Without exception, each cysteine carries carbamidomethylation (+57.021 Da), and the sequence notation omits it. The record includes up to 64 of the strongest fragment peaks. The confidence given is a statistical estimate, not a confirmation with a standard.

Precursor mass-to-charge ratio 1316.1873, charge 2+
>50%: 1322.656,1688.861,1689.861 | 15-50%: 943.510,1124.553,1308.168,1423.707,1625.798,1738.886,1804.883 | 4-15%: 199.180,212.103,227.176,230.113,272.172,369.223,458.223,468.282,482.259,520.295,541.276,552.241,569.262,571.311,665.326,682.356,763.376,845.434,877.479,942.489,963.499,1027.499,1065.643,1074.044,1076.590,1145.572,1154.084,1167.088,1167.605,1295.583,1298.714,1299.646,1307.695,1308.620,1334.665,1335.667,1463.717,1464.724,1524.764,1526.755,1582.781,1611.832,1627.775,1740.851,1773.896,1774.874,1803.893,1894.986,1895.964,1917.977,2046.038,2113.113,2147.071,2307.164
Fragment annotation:
y4+	520.295
y6+	763.376
y8+	963.499
y9+	1076.590
y11+	1334.665
y12+	1463.717
y14+	1688.861
y15+	1803.893
b9+	943.510
b5-H2O+	468.282
b16-NH3+	1738.886
precursor-NH3++	1307.695
y11+ isotope	1335.667
y12+ isotope	1464.724
y14+ isotope	1689.861
Proposed sequence: LSVSVTQLDPKEEELSLQDITMR
P(correct): 0.90
Competing matches: none
Theoretical neutral mass: 2630.3473 Da | Precursor error: +4.8 ppm | Explained intensity: 35% | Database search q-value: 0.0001 | Taxon: Homo sapiens | Measured neutral mass: 2630.360 Da

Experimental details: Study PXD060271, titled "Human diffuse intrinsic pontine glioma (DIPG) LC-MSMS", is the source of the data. The sample was prepared from Homo sapiens. The digestion used trypsin. Instrument = Q Exactive HF; fragmentation = HCD.